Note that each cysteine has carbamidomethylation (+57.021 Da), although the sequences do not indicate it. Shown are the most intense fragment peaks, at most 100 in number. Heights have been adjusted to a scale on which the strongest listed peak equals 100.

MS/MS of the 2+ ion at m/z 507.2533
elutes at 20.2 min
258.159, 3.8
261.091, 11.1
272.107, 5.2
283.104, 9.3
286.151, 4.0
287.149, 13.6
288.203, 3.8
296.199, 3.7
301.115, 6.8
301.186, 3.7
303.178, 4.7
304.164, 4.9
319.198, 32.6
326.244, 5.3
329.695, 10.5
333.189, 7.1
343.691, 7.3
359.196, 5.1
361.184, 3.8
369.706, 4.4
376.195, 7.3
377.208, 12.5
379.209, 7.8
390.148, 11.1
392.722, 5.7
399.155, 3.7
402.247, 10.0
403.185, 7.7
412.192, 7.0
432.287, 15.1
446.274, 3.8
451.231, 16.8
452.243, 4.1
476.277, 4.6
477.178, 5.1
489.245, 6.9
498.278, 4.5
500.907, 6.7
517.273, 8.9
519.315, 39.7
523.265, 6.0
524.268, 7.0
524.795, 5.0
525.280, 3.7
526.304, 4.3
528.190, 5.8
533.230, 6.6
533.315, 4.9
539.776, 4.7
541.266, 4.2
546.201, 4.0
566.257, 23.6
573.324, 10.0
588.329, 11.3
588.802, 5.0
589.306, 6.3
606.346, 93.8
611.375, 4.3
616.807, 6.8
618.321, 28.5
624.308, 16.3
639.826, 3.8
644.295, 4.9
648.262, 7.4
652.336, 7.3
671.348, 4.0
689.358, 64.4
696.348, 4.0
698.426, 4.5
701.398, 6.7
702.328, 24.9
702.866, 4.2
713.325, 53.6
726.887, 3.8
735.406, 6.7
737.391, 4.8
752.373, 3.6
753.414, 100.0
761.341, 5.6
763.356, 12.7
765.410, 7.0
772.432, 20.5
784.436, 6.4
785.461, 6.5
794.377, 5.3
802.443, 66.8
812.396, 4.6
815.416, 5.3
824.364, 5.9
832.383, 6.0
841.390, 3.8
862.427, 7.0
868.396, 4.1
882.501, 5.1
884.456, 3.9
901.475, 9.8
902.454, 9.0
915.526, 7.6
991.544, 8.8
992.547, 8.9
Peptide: EMFSSIATK 99%
PTMs: none
Formula: C44H72N10O15S
Calculated monoisotopic mass: 1012.4899 Da
Mass error: +2.1 ppm
Protein: Demethylmenaquinone methyltransferase (ubiE, Q1D6K4)
Taxon: Myxococcus xanthus
Ions assigned: y7 753.414, y6 606.346, y5 519.315, y3 319.198, y4 432.287, y7^2 377.208, b3-18 390.148, b2 261.091, y7-18 735.406, internal SSIA 359.196, b4-18 477.178, y8 884.456, y3-18 301.186
Likely also present: DGQFDFER, 2+, precursor 507.22. Ions: b3 301.115, y2 304.164, y3 451.231, y4 566.257, y5 713.325, y6 841.390

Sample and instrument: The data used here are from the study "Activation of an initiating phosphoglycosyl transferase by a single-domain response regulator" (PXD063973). Sample origin: Myxococcus xanthus DK 1622. Recorded for this sample: strain: DK1622 background; material: cells. For digestion, trypsin was used. Acquisition details: instrument Orbitrap Exploris 480, fragmentation HCD.